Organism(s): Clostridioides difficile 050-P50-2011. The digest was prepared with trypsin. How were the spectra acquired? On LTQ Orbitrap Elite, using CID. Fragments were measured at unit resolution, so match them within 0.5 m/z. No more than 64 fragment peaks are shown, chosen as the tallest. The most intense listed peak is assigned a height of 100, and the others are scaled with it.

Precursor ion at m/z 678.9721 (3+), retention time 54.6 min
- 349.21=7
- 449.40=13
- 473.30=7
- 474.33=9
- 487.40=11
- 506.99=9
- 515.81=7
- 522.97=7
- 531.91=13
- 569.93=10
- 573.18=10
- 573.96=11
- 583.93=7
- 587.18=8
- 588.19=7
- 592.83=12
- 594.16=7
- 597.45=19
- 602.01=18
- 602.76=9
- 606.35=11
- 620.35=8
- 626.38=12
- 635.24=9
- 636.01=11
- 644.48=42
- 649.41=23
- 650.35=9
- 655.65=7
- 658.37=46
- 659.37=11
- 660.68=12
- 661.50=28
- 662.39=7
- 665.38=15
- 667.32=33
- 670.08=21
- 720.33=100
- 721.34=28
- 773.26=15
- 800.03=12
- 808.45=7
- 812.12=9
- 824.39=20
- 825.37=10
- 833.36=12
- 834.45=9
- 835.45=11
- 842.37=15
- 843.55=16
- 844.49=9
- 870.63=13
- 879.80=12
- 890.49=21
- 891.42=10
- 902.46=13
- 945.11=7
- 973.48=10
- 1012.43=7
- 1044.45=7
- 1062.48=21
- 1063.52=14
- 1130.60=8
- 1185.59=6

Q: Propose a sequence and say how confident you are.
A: {"ENGHTVGFMGDGINDAAAMK": 0.99}

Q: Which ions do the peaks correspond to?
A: 349.21 is y3+ +AMK; 606.35 is y6+ +DAA; 720.33 is y7+ +N; 833.36 is y8+ +I; 890.49 is y9+ +G; 1062.48 is y11+ +GD; 531.91 is y11++; 597.45 is y12++ +M; 842.37 is b8+; 973.48 is b9+ +M; 487.40 is b9++; 515.81 is b10++ +G; 602.01 is b12++ +DG; 658.37 is b13++ +I; 808.45 is b16++ +NDA; 473.30 is y5-H2O+; 1044.45 is y11-H2O+; 522.97 is y11-H2O++; 620.35 is b6-H2O+; 824.39 is b8-H2O+; 1012.43 is b10-H2O+; 592.83 is b12-H2O++; 649.41 is b13-H2O++; 667.32 is a7+; 573.18 is b11++ or y17-H2O+++; 721.34 is y7+ isotope; 891.42 is y9+ isotope; 1063.52 is y11+ isotope